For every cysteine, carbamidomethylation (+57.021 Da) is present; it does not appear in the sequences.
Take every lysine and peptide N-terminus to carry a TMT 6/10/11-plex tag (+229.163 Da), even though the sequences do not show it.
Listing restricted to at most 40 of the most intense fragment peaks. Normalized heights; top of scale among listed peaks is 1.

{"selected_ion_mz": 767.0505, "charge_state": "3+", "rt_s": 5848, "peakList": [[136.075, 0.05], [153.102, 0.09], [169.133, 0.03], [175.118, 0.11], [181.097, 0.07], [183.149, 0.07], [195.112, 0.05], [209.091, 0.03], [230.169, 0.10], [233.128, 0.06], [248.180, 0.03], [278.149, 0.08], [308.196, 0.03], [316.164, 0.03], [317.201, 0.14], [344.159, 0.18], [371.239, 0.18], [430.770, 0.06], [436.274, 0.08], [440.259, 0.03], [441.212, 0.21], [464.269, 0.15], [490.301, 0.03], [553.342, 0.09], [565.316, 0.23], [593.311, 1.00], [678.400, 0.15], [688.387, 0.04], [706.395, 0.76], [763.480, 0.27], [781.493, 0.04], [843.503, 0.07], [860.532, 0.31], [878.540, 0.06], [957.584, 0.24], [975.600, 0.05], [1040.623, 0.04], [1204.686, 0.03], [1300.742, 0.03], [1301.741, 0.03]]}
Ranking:
- SFELPPYT[+79.9663]PPPILS[+79.9663]PVR | 0.85
- SFELPPY[+79.9663]TPPPILS[+79.9663]PVR | 0.15
The doubt is over which residue is modified.
Calculated mass: 2298.1305 Da
Error: -0.4 ppm
Source protein: Mitotic deacetylase-associated SANT domain protein (MIDEAS, Q6PJG2)
Position in protein: 648-664
Protein's organism: Homo sapiens
Matched peaks (top candidate): 175.118 y1 | 371.239 y3 | 317.201 b1 | 464.269 b2 | 593.311 b3 | 706.395 b4 | 440.259 y4-H3PO4 | 553.342 y5-H3PO4 | 763.480 y7-H3PO4 | 860.532 y8-H3PO4 | 430.770 y8-H3PO4 2+ | 957.584 y9-H3PO4 | 688.387 b4-H2O | 436.274 a2 | 565.316 a3 | 678.400 a4 | 195.112 PP internal | 308.196 LPP internal | 136.075 imm Y | 230.169 tag ion

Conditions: Source species: Homo sapiens. The sample: strain: KKU-213; material: biliary tract cancer cells; extract: IMAC phosphopeptide enrichment. The sample was digested using trypsin. Mass spectrometer used: Q Exactive.